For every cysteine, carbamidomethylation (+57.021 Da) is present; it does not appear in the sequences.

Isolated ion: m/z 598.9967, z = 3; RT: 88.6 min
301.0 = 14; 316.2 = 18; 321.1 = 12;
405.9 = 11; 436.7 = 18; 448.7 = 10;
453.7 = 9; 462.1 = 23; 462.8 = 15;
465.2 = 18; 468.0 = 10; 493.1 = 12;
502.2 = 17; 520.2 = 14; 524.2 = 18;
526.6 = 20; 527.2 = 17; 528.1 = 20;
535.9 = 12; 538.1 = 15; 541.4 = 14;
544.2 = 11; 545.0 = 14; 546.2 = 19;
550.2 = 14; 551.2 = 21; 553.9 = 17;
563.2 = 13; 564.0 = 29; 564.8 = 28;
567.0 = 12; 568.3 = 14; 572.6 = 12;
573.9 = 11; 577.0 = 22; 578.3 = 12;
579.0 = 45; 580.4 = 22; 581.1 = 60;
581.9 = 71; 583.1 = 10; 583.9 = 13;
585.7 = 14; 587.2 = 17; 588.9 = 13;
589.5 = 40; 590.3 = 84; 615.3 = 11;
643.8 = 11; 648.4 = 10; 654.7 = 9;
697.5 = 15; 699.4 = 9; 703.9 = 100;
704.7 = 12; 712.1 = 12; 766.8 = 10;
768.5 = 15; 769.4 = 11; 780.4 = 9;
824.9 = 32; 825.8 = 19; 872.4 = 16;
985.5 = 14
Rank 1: LHNM(+15.99)NALLEQIELLK (confidence 98%)
Chemical formula: C79H135N21O24S
Calculated mass: 1793.9710 Da
Explained intensity: 17%
Cleavages seen: 7 of 14
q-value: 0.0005
Observed mass: 1793.968 Da
Matched peaks: 502.2 (y4), 615.3 (y5), 872.4 (y7), 436.7 (y7^2+), 985.5 (y8), 405.9 (b7^2+), 712.1 (b12^2+), 768.5 (b13^2+), 824.9 (b14^2+), 581.9 (b10-H2O^2+)

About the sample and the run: This one is from Pieris rapae rapae. The sample: health: wild-caught adult male. Digestion enzyme: trypsin. Mass spectrometer: Orbitrap Fusion Lumos. Fragmentation method: CID. MS2 resolution: low (0.5 m/z tolerance).